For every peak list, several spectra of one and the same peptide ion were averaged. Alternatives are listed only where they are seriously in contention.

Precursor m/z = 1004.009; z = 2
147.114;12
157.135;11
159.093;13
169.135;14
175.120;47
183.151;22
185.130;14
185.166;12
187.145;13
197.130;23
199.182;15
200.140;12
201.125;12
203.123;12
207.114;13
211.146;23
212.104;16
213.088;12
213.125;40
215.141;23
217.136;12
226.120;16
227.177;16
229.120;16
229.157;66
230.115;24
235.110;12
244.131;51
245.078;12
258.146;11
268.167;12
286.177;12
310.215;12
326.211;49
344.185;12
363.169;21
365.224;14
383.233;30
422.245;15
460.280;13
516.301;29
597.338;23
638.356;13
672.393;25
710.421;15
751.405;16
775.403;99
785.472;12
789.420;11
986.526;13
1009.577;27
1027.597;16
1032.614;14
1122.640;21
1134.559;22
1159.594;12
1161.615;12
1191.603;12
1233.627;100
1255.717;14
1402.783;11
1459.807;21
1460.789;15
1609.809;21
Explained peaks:
y1 +R	175.120
y4 +PIM	516.301
y6 +GV	672.393
y7 +I	785.472
y9 +EI	1027.597
y11 +DI	1255.717
y12 +F	1402.783
y13 +G	1459.807
a2	203.123
y13 iso1	1460.789
Top hit: MVADMGFDIEIIGVPIMR
Estimated confidence: high
Explained intensity: 15%; Bonds covered: 8 of 17; Residues the ladder does not order: M1-M5, D8-I9, E10-I11, G13-V14, P15-M17

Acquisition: Derived from Escherichia coli. The method of fragmentation was HCD.